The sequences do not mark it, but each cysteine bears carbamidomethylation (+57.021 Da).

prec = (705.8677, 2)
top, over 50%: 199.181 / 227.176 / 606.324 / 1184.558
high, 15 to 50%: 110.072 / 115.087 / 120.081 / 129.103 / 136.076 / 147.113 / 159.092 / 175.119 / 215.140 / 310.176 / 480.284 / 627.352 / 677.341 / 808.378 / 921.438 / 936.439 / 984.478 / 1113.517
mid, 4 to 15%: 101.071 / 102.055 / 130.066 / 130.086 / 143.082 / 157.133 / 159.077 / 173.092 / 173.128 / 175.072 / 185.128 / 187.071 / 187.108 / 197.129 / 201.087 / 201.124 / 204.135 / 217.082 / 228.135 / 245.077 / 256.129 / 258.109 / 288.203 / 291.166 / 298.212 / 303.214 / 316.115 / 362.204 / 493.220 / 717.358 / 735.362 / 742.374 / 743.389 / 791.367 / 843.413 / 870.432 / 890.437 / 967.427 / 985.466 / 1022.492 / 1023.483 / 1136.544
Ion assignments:
m/z 199.181: a2
m/z 1184.558: y10
m/z 227.176: b2
m/z 136.076: imm. Y
m/z 984.478: y8
m/z 129.103: y1-H2O
m/z 627.352: y5
m/z 147.113: y1
m/z 120.081: imm. F
m/z 310.176: y2
m/z 480.284: y4
m/z 1113.517: y9
m/z 185.128: int. LA
m/z 101.071: imm. Q
m/z 298.212: b3
m/z 173.092: int. AE-CO
m/z 742.374: y6
m/z 130.086: y1-NH3
m/z 102.055: imm. E
m/z 201.087: int. AE
m/z 157.133: int. LA-CO
m/z 870.432: y7
Possible peptides:
- ILAENQDFGLYK | near certain, 99%
Theoretical neutral mass: 1409.7191 Da; Precursor mass error: +1.3 ppm; Protein match: Intraflagellar transport protein-like protein (Tb07.28B13.700, Q57WF2); Location: 205-216; Residues whose order the peaks leave open: G9-L10

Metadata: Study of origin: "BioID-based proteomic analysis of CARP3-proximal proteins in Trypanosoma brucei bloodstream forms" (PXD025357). The sample comes from Trypanosoma brucei. Experimental condition: material: cells; time: bloodstream form. Digest: trypsin. Instrument = Q Exactive. Peaks come from MaxQuant's processed lists, in which most multiply charged fragments are given as 1+.